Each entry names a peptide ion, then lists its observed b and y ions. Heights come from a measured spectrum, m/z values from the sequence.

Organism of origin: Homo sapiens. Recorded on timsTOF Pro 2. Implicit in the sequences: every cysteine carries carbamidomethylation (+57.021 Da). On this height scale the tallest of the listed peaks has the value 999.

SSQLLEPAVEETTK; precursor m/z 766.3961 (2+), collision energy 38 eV
303.130	999	b3
349.208	847	y3
416.214	832	b4
478.251	761	y4
529.298	880	b5
607.293	457	y5
658.341	605	b6
706.362	754	y6
777.399	568	y7
874.452	992	y8
1003.494	620	y9
1116.578	523	y10
1229.662	85	y11
1357.721	160	y12

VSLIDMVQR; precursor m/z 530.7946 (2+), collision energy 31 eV
300.192	575	b3
402.246	293	y3
528.303	692	b5
533.286	310	y4
648.313	999	y5
761.397	403	y6
874.482	196	y7
961.514	258	y8

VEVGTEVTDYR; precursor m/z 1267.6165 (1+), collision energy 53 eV
338.182	563	y2
453.209	999	y3
653.325	359	y5
883.416	302	y7
1039.505	355	y9
1093.505	208	b10

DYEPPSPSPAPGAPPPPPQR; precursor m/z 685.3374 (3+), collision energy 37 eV
279.098	259	b2
297.672	517	y5^2+
346.198	514	y6^2+
394.724	999	y7^2+
408.140	444	b3
497.283	356	y4
505.193	217	b4
594.336	808	y5
689.278	409	b6
691.389	464	y6
726.883	303	y15^2+
788.441	608	y7
823.936	402	y17^2+
873.362	341	b8
1013.553	291	y10
1041.452	232	b10
1084.590	435	y11
1181.643	311	y12
1195.527	350	b12
1266.564	167	b13